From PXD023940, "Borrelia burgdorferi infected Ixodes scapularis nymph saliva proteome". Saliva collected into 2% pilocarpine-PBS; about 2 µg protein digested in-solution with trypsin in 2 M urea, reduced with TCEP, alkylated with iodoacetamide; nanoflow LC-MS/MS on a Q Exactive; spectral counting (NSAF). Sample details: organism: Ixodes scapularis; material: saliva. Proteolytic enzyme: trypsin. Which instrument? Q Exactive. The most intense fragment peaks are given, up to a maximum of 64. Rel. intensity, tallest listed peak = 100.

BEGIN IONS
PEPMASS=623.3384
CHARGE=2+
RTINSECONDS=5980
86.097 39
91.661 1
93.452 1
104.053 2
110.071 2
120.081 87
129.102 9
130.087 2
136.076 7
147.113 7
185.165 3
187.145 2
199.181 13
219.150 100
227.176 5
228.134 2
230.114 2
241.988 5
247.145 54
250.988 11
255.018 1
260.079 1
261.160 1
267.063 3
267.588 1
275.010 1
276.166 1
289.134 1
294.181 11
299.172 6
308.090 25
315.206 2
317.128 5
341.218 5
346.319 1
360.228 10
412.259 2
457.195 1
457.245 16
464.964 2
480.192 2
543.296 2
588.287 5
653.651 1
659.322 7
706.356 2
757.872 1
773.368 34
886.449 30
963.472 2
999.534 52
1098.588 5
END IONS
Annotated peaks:
y1	147.11
y2	294.18
y3	457.25
y4	588.29
y5	659.32
y6	773.37
y7	886.45
y8	999.53
b2	247.15
b3	360.23
y1-H2O	129.10
y1-NH3	130.09
a2	219.15
internal-LL-CO	199.18
internal-LL	227.18
internal-LN	228.13
internal-LNA	299.17
internal-NAM	317.13
internal-LLN	341.22
internal-LLNA	412.26
internal-NAMY	480.19
imm. L/I	86.10
imm. M	104.05
imm. F	120.08
imm. Y	136.08
Peptide call: FVLLNAMYFK [99%]
Intensity explained: 86%; Precursor neutral mass: 1244.662 Da; Stretches of unproven order: F1-V2